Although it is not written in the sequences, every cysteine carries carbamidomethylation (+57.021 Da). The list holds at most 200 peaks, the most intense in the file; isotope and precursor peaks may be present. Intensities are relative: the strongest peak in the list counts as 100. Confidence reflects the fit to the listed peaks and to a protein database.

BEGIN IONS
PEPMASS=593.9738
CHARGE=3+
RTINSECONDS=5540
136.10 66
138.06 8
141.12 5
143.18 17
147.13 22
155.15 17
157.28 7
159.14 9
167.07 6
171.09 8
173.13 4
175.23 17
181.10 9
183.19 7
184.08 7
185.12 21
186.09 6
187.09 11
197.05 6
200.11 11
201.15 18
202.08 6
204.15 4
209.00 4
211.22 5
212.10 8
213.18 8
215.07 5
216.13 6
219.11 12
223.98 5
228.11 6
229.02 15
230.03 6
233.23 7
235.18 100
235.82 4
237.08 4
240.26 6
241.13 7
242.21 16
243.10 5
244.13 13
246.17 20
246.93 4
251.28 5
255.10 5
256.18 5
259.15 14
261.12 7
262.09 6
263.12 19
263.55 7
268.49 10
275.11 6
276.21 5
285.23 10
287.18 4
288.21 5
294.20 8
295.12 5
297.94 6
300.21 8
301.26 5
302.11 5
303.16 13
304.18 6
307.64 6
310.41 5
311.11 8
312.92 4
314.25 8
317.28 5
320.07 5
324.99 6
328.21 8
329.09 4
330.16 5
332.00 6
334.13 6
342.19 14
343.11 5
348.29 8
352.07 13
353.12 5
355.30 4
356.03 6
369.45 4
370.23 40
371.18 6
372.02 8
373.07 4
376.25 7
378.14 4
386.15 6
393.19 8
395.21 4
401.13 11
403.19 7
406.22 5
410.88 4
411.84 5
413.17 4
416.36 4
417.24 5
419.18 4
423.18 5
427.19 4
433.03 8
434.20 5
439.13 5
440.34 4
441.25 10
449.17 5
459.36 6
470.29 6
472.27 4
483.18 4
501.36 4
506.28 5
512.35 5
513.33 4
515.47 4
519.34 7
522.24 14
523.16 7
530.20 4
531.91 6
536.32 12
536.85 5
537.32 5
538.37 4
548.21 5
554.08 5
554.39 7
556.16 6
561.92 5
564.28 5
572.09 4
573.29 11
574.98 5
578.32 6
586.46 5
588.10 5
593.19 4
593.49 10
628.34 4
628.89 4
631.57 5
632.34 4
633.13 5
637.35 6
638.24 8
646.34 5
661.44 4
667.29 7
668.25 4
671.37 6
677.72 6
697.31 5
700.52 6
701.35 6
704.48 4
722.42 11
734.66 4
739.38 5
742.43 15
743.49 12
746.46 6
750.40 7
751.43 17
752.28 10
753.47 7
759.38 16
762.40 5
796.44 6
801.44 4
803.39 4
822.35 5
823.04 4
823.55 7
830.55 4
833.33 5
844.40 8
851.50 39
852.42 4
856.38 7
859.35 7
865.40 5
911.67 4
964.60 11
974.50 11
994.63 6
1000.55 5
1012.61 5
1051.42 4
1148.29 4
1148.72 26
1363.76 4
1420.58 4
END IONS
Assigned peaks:
y1 +K: 147.13
y2 +V: 246.17
y3 +F: 393.19
y4 +L: 506.28
y6 +ES: 722.42
y7 +E: 851.50
y8 +I: 964.60
y10 +PS: 1148.72
y12 +SQ: 1363.76
b2 +YV: 263.12
b4 +PG: 417.24
b3-H2O: 342.19
a2: 235.18
imm. Y: 136.10
y7 iso1: 852.42
Top candidate: YVPGSQPSIEESLFVK
Probability: 0.99
Also possible: none
PTMs: none | Molecular formula: C82H126N18O26 | Calculated monoisotopic mass: 1778.9091 Da | Precursor error: -5.3 ppm | Matched intensity: 22% | Bond coverage: 10 of 15 | From protein: Fructose-bisphosphate aldolase (AB1Y20_009812, A0AB34K5M0) | Species: Prymnesium parvum | Neutral mass: 1778.900 Da

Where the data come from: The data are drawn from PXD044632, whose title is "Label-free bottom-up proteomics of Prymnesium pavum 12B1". Species of origin: Prymnesium parvum. Sample details: strain: 12B1; material: lyophilized cell pellet; extract: tryptic peptides (urea/SDS lysate). Peptides were generated by digestion with trypsin. For these measurements the instrument was Orbitrap Fusion and fragmentation was done by HCD. Expect fragment mass errors of up to 0.5 m/z.